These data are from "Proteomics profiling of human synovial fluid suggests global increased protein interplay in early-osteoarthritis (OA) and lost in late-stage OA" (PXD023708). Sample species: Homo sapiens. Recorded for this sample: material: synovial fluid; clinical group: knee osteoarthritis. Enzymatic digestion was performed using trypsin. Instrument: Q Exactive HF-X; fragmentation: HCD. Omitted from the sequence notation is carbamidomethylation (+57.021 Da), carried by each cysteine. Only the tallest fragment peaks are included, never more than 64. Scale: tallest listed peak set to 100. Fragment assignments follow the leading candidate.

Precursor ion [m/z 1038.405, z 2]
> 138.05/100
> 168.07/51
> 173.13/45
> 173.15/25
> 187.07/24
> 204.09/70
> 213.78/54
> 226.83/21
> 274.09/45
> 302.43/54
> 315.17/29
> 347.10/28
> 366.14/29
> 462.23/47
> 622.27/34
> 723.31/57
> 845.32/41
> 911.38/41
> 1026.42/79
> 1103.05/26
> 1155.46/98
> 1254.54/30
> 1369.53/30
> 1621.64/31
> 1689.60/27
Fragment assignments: {"315.17": "y_3", "462.23": "y_4", "622.27": "y_5", "723.31": "y_6", "911.38": "y_8", "1026.42": "y_9", "1155.46": "y_10", "1254.54": "y_11", "1369.53": "y_12", "1689.60": "y_14", "845.32": "y_14^2", "173.13": "a_2", "187.07": "internal GE", "347.10": "internal GEC"}
Candidate: SLGECCDVEDSTTCFN(-17.03)AK (moderate)